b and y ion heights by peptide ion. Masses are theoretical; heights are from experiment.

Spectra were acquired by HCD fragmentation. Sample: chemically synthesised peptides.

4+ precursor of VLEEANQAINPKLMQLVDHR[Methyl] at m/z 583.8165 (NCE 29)
189.135 (7) y_1
213.160 (63) b_2
326.194 (53) y_2
327.190 (12) y_5++
342.202 (6) b_3
441.220 (14) y_3
516.961 (4) y_13+++
540.289 (25) y_4
577.329 (6) y_9++
597.661 (5) y_15+++
621.340 (4) y_16+++
625.856 (43) y_10++
653.373 (16) y_5
682.877 (65) y_11++
739.419 (57) y_12++
774.938 (100) y_13++
781.432 (17) y_6
838.967 (29) y_14++
895.988 (28) y_15++
896.985 (17) b_16++
912.472 (6) y_7
931.507 (25) y_16++
996.028 (7) y_17++
1025.556 (6) y_8

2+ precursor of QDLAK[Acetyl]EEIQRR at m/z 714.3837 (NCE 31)
175.119 (14) y_1
244.093 (8) b_2
351.206 (1) y_5++
357.177 (7) b_3
428.214 (3) b_4
500.780 (3) y_7++
536.299 (4) y_8++
572.363 (4) y_4
592.841 (100) y_9++
627.328 (2) b_10++
650.354 (3) y_10++
701.405 (4) y_5
830.448 (2) y_6
1000.553 (2) y_7
1253.648 (6) b_10

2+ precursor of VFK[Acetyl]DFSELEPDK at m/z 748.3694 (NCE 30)
147.113 (20) y_1
247.144 (19) b_2
262.140 (11) y_2
359.193 (100) y_3
417.250 (28) b_3
488.235 (18) y_4
532.277 (9) b_4
601.319 (13) y_5
625.301 (21) y_10++
698.835 (24) y_11++
730.362 (12) y_6
817.394 (33) y_7
964.462 (38) y_8
1079.489 (99) y_9
1249.595 (70) y_10
1396.663 (4) y_11

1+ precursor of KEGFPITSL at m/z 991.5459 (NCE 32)
258.145 (16) b_2
320.182 (18) y_3
462.235 (31) b_4
530.318 (100) y_5
559.287 (7) b_5
672.372 (40) b_6
677.387 (10) y_6
773.419 (22) b_7
860.451 (13) b_8